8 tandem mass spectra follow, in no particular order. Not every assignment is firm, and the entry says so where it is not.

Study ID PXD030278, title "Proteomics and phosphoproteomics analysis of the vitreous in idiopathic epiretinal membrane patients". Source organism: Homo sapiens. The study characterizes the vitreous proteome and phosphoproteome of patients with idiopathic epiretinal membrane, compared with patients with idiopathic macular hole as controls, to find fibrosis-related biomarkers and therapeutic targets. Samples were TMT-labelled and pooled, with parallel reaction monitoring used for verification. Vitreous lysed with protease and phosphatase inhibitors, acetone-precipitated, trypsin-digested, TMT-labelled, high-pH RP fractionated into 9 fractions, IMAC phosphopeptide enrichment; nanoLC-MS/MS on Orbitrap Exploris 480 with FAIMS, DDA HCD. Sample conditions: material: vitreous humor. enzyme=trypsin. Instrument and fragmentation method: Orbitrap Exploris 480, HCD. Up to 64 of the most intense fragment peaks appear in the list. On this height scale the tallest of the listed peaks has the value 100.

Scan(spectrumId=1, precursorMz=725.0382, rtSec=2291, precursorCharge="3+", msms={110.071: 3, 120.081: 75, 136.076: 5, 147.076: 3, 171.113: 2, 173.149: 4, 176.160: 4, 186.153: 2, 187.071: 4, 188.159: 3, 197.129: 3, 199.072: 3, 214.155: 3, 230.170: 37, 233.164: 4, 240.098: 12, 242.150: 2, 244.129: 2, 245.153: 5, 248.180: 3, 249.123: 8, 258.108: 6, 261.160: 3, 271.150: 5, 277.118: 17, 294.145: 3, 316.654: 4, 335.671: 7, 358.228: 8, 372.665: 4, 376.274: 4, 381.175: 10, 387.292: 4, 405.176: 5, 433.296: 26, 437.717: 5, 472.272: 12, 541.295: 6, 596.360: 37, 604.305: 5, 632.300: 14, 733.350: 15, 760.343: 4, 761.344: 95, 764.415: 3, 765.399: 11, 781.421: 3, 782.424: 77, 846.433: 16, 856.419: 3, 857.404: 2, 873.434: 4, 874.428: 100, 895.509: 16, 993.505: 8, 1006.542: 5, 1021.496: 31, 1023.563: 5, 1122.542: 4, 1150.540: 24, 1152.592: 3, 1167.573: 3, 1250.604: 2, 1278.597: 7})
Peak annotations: no ion series assigned
Candidate: no reliable match

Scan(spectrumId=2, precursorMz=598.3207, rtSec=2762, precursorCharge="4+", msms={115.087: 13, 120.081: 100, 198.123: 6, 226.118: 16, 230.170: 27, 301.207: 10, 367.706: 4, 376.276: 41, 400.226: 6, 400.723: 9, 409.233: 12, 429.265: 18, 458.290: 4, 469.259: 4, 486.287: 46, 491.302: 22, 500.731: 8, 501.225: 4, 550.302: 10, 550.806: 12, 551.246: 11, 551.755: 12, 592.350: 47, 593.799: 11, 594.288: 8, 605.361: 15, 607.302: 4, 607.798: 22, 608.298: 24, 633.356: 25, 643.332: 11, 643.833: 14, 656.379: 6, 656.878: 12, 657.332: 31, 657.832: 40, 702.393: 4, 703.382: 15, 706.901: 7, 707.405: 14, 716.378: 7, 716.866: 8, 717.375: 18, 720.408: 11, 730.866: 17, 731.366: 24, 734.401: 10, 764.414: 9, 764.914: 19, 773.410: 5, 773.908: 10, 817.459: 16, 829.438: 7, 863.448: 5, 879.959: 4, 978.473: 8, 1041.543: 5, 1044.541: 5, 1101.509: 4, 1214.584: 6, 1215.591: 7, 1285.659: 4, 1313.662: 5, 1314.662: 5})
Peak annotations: no ion series assigned
Candidate: no reliable match

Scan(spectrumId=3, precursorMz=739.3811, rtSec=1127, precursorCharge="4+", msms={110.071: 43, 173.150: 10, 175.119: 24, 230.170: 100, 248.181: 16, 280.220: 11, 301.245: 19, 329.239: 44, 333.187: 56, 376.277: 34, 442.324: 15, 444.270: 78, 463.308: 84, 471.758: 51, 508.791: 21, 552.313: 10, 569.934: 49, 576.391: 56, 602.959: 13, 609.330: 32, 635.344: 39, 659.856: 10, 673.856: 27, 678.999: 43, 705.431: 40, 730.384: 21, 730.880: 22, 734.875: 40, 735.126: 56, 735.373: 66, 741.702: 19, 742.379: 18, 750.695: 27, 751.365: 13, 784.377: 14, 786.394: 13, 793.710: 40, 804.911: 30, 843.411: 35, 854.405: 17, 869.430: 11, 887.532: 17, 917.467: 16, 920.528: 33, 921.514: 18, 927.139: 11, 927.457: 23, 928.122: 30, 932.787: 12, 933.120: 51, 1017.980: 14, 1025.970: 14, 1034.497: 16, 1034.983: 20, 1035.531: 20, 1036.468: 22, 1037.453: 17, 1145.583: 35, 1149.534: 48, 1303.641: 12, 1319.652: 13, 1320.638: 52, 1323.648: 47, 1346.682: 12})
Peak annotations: no ion series assigned
Candidate: no reliable match

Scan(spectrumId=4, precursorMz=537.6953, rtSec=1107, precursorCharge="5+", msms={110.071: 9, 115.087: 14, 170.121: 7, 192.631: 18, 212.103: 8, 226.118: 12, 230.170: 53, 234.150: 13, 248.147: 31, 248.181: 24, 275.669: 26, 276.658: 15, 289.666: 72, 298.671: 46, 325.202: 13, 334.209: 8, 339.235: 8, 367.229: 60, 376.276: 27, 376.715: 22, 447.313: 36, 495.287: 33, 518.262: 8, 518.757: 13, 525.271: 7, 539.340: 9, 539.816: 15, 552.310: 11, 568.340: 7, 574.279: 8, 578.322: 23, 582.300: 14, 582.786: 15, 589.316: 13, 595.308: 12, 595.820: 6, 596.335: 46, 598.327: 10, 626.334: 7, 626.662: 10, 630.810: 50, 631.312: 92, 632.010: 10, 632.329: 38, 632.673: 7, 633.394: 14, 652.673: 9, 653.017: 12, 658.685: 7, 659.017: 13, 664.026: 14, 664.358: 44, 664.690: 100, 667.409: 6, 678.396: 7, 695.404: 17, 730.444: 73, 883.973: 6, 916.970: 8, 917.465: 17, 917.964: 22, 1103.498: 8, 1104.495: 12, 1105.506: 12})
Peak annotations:
  376.276 y1+ +K(tmt)
  447.313 y2+ +A
  633.394 y3+ +W
  730.444 y4+ +P
  664.026 y14+++
  367.229 b1+ +(tmt)-H
  495.287 b2+ +Q
  248.147 b2++
  596.335 b3+ +T
  298.671 b3++
  695.404 b4+ +V
  578.322 b3-H2O+
  289.666 b3-H2O++
  339.235 a1+
  568.340 a3+
  667.409 a4+
  110.071 imm(H)
  230.170 whole tag
Candidate: (tmt)-HQTVPQNTGGK(tmt)NPDPWAK(tmt) with a sodium ion in place of a proton (+21.982 Da) (unlocalised)
Confidence: 40%

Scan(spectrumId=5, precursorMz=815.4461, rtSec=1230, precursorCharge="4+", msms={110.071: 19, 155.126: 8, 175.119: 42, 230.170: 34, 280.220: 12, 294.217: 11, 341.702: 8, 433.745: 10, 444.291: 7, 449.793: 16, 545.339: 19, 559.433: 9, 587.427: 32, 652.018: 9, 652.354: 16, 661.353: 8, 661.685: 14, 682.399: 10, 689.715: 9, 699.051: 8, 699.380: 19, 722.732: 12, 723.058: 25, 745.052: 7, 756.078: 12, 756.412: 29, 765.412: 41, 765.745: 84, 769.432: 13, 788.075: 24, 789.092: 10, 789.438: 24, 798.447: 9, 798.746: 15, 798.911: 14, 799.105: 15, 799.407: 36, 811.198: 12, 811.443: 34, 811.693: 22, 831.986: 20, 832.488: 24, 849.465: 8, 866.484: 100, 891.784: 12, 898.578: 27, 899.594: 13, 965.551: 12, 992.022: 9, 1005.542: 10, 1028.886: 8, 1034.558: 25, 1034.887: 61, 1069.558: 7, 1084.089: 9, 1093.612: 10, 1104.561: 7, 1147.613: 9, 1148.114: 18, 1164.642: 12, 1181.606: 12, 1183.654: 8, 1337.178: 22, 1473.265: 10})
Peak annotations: no ion series assigned
Candidate: no confident match

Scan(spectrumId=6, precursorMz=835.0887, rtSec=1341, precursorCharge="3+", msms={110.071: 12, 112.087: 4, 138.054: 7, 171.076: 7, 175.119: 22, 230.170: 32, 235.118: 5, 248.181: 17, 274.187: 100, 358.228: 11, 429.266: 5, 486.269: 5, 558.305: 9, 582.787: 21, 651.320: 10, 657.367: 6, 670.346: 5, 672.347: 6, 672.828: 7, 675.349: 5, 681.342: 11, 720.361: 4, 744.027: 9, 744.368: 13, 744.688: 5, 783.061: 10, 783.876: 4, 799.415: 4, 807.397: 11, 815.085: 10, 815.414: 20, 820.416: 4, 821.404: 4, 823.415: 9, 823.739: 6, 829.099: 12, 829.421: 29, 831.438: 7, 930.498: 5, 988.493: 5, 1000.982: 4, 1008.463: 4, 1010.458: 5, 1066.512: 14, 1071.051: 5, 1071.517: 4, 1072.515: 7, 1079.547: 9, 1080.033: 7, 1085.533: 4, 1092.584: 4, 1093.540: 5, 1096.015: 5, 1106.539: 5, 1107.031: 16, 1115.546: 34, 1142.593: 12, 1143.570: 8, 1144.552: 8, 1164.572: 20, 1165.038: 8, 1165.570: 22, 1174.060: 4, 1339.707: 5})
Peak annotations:
  175.119 y1+ +R
  274.187 y2+ +V
  486.269 y4+ +PD
  988.493 y8+
  1339.707 y11+ +HLT
  670.346 y11++
  358.228 b1+ +(tmt)-Q
  429.266 b2+ +A
  558.305 b3+ +E
  657.367 b4+ +V
  831.438 b6+ +SS
  930.498 b7+ +V
  1164.572 b9+ +PD(na)
  651.320 b10++ +H
  1115.546 b18++
  1071.517 y9-H2O+
  1072.515 y9-NH3+
  1000.982 b16-NH3++
  1106.539 b18-H2O++
  1107.031 b18-NH3++
  829.099 parent-H2O+++
  829.421 parent-NH3+++
  110.071 imm(H)
  112.087 imm(R-NH3)
  230.170 whole tag
  1165.570 b9+ isotope
Candidate: (tmt)-QAEVSSVPDHLTSC(cam)VRPDVR, carrying a sodium ion in place of a proton (+21.982 Da) at an undetermined site
Confidence: 90%

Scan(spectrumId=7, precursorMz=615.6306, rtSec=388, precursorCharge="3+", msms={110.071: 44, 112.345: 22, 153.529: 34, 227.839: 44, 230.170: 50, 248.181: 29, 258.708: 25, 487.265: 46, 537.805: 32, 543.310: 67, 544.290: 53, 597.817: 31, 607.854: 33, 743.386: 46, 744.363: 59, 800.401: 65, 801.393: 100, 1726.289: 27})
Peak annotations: no ion series assigned
Candidate: no confident match

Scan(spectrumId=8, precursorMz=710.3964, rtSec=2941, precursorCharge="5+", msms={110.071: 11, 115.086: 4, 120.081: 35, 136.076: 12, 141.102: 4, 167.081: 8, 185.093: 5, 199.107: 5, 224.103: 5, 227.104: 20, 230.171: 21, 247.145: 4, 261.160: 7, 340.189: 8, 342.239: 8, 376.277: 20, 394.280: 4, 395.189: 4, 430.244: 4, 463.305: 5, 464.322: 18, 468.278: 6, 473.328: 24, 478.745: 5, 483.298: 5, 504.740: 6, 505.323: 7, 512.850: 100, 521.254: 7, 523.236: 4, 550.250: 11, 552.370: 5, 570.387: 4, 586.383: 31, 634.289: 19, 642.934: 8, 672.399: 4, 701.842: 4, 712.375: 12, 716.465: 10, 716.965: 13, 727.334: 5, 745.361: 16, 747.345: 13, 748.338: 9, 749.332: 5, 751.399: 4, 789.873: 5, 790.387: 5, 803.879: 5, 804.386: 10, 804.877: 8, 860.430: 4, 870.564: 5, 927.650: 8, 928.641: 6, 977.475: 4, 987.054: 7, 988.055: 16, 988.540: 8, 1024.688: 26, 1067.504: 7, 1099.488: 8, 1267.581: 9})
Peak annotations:
  376.277 y1+ +K(tmt)
  473.328 y2+ +P
  927.650 y4+ +PK(tmt)
  464.322 y4++
  1024.688 y5+ +P
  512.850 y5++
  342.239 y5+++
  586.383 y6++ +F
  642.934 y7++ +L
  716.465 y8++ +F
  988.540 y23+++
  745.361 b4+
  1099.488 b7+ +PPC(cam)
  550.250 b7++
  1267.581 b9+ +PA
  634.289 b9++
  747.345 b11++ +PE
  803.879 b12++ +L
  860.430 b13++ +L
  727.334 b4-H2O+
  167.081 int(PS-H2O)
  185.093 int(PS)
  199.107 int(PE-CO)
  227.104 int(PE)
  247.145 int(VF)
  261.160 int(FL)
  340.189 int(PEL)
  523.236 int(PPC(cam)PA)
  552.370 int(PPK(tmt))
  110.071 imm(H)
  120.081 imm(F)
  230.171 whole tag
  716.965 y8++ isotope
  804.386 b12++ isotope
Candidate: (tmt)-TH(ox)TC(cam)PPC(cam)PAPELLGGPSVFLFPPK(tmt)PK(tmt)
Confidence: 25%
Alternative assignments: (tmt)-THTC(cam)P(ox)PC(cam)PAPELLGGPSVFLFPPK(tmt)PK(tmt) (20%); (tmt)-THTC(cam)PP(ox)C(cam)PAPELLGGPSVFLFPPK(tmt)PK(tmt) (20%)
Same sequence; the site is what is uncertain.